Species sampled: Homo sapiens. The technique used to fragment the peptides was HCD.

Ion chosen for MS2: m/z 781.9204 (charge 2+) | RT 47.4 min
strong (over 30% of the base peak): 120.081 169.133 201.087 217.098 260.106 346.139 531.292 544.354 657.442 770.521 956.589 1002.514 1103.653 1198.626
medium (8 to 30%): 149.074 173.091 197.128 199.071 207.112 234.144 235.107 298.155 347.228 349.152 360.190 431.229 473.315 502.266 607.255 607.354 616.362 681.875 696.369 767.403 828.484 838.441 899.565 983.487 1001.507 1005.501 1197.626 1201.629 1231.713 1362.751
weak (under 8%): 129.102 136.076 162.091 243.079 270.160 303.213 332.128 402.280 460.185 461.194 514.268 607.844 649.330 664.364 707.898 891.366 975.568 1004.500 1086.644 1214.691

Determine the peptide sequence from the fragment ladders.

Precursor neutral mass is 1561.826 Da (m/z 781.9204, charge state 2+).

y series, read from the C-terminus, beginning at water plus a proton (19.018):
y2 303.213: +284.195 = maybe K + R; order not shown
y3 402.280: +99.067 = V
y4 473.315: +71.035 = A
y5 544.354: +71.039 = A
y6 657.442: +113.088 = L/I
y7 770.521: +113.079 = L/I
y8 899.565: +129.044 = E
y9 956.589: +57.024 = G
y10 1103.653: +147.064 = F
y11 1231.713: +128.060 = Q
y12 1362.751: +131.038 = M
Gap from the last y ion to MH+: 200.08 = maybe A + E; order not shown

The b series is read from the N-terminus and starts from a proton (1.007):
b2 201.087: +200.080 = maybe A + E; order not shown
b3 332.128: +131.041 = M
b4 460.185: +128.057 = Q
b5 607.255: +147.070 = F

Result: {200.080}MQFGELLAAV{284.195}, incomplete where a mass is shown. Each L may be isoleucine.

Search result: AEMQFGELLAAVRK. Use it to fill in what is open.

- AE: calculated 200.080, observed 200.080
- RK: calculated 284.196, observed 284.195
Calculated mass 1561.829 Da; observed 1561.826 Da.

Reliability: very high, 99%
Ions assigned:
F immonium 120.08
y1-H2O 129.10
a2 173.09
b2 201.09
int. MQ 260.11
y2 303.21
b3 332.13
y3 402.28
b4 460.19
y4 473.32
y5 544.35
b5 607.26
y11-H2O^2 607.35
y11-NH3^2 607.84
y11^2 616.36
y6 657.44
y12^2 681.88
y7 770.52
y8 899.57
y9 956.59
y10-NH3 1086.64
y10 1103.65
y11-NH3 1214.69
y11 1231.71
y12 1362.75